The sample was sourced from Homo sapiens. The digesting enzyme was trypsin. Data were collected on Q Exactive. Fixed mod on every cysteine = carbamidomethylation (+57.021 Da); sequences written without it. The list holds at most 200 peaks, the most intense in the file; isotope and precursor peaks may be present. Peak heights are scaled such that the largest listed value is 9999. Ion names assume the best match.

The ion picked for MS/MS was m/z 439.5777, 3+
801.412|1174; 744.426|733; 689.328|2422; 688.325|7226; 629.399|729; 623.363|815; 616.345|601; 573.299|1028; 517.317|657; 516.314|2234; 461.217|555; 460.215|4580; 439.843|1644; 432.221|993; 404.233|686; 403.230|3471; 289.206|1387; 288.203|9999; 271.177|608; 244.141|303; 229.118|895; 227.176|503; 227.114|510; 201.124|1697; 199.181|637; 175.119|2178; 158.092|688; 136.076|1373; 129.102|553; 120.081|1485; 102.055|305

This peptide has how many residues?
Length: 11 residues.

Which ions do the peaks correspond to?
[(175.12, "y1"), (288.20, "y2"), (403.23, "y3"), (516.31, "y4"), (629.40, "y5"), (744.43, "y6"), (244.14, "b2"), (460.22, "b4"), (573.30, "b5"), (688.33, "b6"), (801.41, "b7"), (158.09, "y1-NH3"), (271.18, "y2-NH3"), (227.11, "b2-NH3"), (432.22, "a4"), (199.18, "int LL-CO"), (201.12, "int ID-CO"), (227.18, "int LL"), (229.12, "int ID"), (102.06, "imm(E)"), (289.21, "y2 M+1"), (404.23, "y3 M+1"), (461.22, "b4 M+1"), (517.32, "y4 M+1"), (689.33, "b6 M+1")]

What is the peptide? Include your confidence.
1) SRSEIDLLDIR	0.99

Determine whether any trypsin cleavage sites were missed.
missed=1; after R2.

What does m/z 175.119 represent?
For m/z 175.119, the assignment is y1: the last residue (R), charge 1+.

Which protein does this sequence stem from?
Annexin A3 (ANXA3, P12429), residues 278 to 288.

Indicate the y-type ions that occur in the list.
y1, y2, y3, y4, y5 and y6.